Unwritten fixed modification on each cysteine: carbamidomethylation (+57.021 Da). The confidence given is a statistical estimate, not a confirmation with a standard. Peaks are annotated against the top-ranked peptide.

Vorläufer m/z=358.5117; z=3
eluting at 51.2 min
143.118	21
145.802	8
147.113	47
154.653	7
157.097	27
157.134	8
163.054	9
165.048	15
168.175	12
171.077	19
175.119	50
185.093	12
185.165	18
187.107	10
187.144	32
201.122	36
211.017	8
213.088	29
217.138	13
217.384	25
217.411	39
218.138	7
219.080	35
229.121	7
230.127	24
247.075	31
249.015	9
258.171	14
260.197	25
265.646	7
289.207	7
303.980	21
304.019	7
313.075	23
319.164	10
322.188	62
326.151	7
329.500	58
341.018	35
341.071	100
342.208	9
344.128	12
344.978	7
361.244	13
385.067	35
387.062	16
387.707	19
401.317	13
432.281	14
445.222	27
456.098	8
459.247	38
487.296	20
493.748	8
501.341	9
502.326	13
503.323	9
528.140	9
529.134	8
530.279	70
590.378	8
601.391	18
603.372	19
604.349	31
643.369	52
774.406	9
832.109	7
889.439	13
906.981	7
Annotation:
y1 +R 175.119
y2 +F 322.188
y3 +H 459.247
y3 2+ 230.127
y4 +A 530.279
y4 2+ 265.646
y5 +L 643.369
y6 +M 774.406
y6 2+ 387.707
y7 +D 889.439
y7 2+ 445.222
y8 2+ +P 493.748
y8 3+ 329.500
b2 +SP 185.093
a2 157.097
internal PDM 344.128
Match: SPDMLAHFR
Probability correct: 0.99
Alternative assignments: none found
Mods: none | Molecular formula: C47H72N14O13S | Error: +0.8 ppm | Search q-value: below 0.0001 | From protein: AP-1 complex subunit gamma (AP1G1, A0AAA9TSD9) | Protein positions: 235-243 | Protein's organism: Bos taurus | Observed mass: 1072.513 Da

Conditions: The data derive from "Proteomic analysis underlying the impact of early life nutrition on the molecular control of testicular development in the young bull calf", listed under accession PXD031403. The sample was prepared from Bos taurus. The sample: material: testes parenchyma. The protease used was trypsin. MS/MS on Q Exactive, fragmentation by HCD.